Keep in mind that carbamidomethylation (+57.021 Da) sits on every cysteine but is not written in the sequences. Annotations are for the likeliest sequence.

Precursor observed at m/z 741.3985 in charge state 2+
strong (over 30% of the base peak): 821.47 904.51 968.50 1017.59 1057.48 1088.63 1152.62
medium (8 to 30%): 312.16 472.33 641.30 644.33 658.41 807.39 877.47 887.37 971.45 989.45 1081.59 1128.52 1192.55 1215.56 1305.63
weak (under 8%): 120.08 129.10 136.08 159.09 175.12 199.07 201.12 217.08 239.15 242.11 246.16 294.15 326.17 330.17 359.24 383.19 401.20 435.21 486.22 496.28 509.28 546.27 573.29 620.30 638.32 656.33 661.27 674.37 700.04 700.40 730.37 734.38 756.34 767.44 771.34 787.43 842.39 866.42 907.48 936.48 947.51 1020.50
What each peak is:
* 175.12 = y1 +R
* 246.16 = y2 +A
* 359.24 = y3 +L
* 472.33 = y4 +L
* 658.41 = y5 +W
* 821.47 = y6 +Y
* 968.50 = y7 +M[+15.9949]
* 1081.59 = y8 +L
* 1152.62 = y9 +A
* 217.08 = b2 +ES
* 330.17 = b3 +I
* 401.20 = b4 +A
* 904.51 = y7-CH4SO
* 1017.59 = y8-CH4SO
* 1088.63 = y9-CH4SO
* 199.07 = b2-H2O
* 312.16 = b3-H2O
* 383.19 = b4-H2O
* 496.28 = b5-H2O
* 136.08 = Imm-Y
* 159.09 = Imm-W
First choice: ESIALM[+15.9949]YWLLAR
Probability: 0.99
PTMs: oxidation on M6
Elemental formula: C69H108N16O18S
Share of listed intensity explained: 63%
Backbone bonds with an ion: 10 of 11
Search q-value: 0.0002
Protein match: Small ribosomal subunit protein uS2 (Q8MPF7)
Residues the ladder does not order: E1-S2

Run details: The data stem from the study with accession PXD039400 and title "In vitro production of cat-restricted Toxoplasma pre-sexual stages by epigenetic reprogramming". Organisms in this study: Homo sapiens and Toxoplasma gondii RH. The sample: strain: RH AP2XII-1 mAID / AP2XI-2 mAID; material: infected human foreskin fibroblast cells; genotype: AP2XII-1 and AP2XI-2 conditional double knockdown (auxin-inducible degron); treatment: indole-3-acetic acid (AP2 depletion); time: 48 h; medium: DMEM with 10% fetal bovine serum. The protease here was trypsin. The instrument used was Q Exactive HF.